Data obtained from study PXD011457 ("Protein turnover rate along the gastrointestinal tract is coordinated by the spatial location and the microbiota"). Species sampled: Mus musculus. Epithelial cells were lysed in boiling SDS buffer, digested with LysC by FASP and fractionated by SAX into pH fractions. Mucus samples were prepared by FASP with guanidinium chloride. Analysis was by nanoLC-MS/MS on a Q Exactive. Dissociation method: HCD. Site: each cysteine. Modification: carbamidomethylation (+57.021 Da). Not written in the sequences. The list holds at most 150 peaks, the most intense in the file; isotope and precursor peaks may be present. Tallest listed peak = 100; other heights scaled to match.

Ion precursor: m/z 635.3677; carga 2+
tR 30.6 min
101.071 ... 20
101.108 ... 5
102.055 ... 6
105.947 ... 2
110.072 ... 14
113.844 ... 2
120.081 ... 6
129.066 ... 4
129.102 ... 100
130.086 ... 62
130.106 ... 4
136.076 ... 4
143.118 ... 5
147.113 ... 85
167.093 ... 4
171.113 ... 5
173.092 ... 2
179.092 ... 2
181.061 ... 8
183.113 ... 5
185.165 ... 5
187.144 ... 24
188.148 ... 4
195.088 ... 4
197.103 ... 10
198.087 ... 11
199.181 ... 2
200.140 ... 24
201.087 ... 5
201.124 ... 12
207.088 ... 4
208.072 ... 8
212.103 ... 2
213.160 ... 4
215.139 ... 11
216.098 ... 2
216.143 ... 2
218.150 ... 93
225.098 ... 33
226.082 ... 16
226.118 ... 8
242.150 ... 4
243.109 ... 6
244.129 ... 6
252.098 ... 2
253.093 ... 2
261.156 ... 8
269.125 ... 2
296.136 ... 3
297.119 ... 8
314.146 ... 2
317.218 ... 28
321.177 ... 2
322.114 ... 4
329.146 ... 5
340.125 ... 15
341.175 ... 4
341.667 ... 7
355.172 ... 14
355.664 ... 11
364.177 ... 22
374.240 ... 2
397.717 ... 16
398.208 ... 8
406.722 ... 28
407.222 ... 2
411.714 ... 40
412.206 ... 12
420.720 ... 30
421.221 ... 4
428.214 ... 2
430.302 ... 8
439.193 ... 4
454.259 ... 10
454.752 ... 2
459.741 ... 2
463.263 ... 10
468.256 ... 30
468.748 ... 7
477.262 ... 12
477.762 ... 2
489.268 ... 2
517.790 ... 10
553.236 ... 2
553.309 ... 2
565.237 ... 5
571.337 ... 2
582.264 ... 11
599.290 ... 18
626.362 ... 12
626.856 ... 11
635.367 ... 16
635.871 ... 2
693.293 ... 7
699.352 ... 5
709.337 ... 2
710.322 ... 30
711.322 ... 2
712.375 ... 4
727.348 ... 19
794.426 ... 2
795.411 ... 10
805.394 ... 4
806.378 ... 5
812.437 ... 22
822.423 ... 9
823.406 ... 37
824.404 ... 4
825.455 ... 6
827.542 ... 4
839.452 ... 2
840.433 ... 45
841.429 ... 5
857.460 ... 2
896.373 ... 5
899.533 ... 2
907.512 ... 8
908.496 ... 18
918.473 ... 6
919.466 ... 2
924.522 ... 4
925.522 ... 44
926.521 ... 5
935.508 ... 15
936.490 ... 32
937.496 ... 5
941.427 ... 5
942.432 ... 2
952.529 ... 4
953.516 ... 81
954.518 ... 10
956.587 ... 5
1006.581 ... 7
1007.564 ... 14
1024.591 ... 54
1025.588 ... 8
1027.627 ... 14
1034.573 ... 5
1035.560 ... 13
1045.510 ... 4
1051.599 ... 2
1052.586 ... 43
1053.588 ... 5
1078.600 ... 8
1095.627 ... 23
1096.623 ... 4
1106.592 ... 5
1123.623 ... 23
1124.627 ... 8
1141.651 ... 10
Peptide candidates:
1) QNAERQLLVAK - 99%
Modifications: none; Chemical formula: C54H96N18O17; Monoisotopic mass: 1268.7201 Da; Backbone bonds with an ion: 10 of 10; Species: Mus musculus; Precursor neutral mass: 1268.721 Da; Residues the ladder does not order: none
Fragment assignments: 101.071 = a1; 101.108 = immonium K; 102.055 = immonium E; 129.102 = y1-H2O; 130.086 = y1-NH3; 130.106 = y1-H2O isotope; 143.118 = internal-VA-CO; 147.113 = y1; 171.113 = internal-VA; 173.092 = internal-AE-CO; 185.165 = internal-LV-CO; 200.140 = y2-H2O; 201.087 = internal-AE; 201.124 = y2-NH3; 213.160 = internal-LV; 218.150 = y2; 225.098 = b2-H2O; 226.082 = b2-NH3; 242.150 = internal-QL; 243.109 = b2; 296.136 = b3-H2O; 297.119 = b3-NH3; 314.146 = b3; 317.218 = y3; 355.172 = b6-H2O^2+; 355.664 = b6-NH3^2+; 364.177 = b6^2+; 411.714 = b7-H2O^2+; 412.206 = b7-NH3^2+; 420.720 = b7^2+; 421.221 = b7^2+ isotope; 430.302 = y4; 468.256 = b8-H2O^2+; 468.748 = b8-NH3^2+; 477.262 = b8^2+; 477.762 = b8^2+ isotope; 517.790 = b9-H2O^2+; 553.309 = b10-H2O^2+; 571.337 = y10^2+; 582.264 = b5-NH3; 599.290 = b5; 626.362 = parent-H2O^2+; 626.856 = parent-NH3^2+; 635.367 = parent^2+; 635.871 = parent^2+ isotope; 699.352 = a6; 709.337 = b6-H2O; 710.322 = b6-NH3; 711.322 = b6-NH3 isotope; 727.348 = b6; 812.437 = a7; 822.423 = b7-H2O; 823.406 = b7-NH3; 824.404 = b7-NH3 isotope; 827.542 = y7; 840.433 = b7; 841.429 = b7 isotope; 925.522 = a8; 926.521 = a8 isotope; 935.508 = b8-H2O; 936.490 = b8-NH3; 937.496 = b8-NH3 isotope; 953.516 = b8; 954.518 = b8 isotope; 956.587 = y8; 1024.591 = a9; 1025.588 = a9 isotope; 1027.627 = y9; 1034.573 = b9-H2O; 1035.560 = b9-NH3; 1052.586 = b9; 1053.588 = b9 isotope; 1095.627 = a10; 1096.623 = a10 isotope; 1106.592 = b10-NH3; 1123.623 = b10; 1124.627 = b10 isotope